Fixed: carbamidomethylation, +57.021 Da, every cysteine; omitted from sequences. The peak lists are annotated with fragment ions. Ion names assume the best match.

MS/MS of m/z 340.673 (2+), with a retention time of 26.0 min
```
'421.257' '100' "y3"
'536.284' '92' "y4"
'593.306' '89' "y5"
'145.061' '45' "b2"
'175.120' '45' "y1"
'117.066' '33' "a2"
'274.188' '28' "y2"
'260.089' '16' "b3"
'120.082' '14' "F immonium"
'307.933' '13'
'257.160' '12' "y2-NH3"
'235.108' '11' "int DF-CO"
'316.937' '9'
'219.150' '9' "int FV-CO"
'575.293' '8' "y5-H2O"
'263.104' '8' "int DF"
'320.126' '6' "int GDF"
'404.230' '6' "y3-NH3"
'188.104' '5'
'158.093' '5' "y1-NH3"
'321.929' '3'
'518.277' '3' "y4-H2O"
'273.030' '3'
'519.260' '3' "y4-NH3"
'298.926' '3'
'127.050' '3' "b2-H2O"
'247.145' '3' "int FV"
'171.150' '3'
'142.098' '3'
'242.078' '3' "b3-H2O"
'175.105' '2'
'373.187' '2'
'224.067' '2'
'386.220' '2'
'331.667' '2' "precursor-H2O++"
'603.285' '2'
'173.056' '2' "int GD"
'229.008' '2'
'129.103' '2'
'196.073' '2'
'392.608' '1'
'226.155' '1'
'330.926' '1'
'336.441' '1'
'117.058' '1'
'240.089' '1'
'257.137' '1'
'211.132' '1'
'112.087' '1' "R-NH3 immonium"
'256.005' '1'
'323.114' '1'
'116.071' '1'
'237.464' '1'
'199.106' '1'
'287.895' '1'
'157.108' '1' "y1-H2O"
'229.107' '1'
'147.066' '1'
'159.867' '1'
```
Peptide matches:
* SGDFVR, 99%
Measured neutral mass: 679.331 Da | Stretches of unproven order: none

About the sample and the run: The sample was sourced from Homo sapiens. The proteins had been digested by trypsin. These are HCD spectra.